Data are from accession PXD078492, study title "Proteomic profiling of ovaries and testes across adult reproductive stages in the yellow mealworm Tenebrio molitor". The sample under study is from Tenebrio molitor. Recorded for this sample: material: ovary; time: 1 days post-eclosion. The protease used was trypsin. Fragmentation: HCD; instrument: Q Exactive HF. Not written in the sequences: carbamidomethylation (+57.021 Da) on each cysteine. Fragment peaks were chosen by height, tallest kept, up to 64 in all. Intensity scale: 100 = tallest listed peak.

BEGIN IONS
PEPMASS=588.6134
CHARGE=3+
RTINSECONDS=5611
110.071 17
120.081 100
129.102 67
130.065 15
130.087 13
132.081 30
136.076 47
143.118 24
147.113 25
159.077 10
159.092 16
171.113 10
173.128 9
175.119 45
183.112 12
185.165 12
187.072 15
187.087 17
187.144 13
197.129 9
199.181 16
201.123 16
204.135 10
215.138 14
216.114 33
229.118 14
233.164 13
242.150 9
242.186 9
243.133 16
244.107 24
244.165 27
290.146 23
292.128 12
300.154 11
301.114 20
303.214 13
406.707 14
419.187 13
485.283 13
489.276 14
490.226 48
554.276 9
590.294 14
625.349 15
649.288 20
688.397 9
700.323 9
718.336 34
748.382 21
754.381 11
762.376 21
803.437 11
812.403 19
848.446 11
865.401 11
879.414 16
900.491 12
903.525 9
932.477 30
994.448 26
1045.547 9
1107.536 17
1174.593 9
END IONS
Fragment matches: 175.119 [y1 +R], 303.214 [y2 +K], 489.276 [y4 +GE], 748.382 [y6 +CV], 879.414 [y7 +M], 994.448 [y8 +D], 1107.536 [y9 +L], 554.276 [y9++], 244.107 [b2 +GW], 216.114 [a2], 159.092 [imm W]
Candidate: GWDQGLLDMCVGEKR (near certain, 99%)
Mods: only the fixed ones | Mass error: +3.0 ppm | Backbone bonds with an ion: 8 of 14 | Protein's organism: Tenebrio molitor
Further peaks fit a co-eluting peptide: KLAFVEDELEVAEDR/3 at m/z 588.30, with 242.186 [b2], 290.146 [y2], 419.187 [y3], 490.226 [y4], 718.336 [y6], 932.477 [b8], 1174.593 [b10]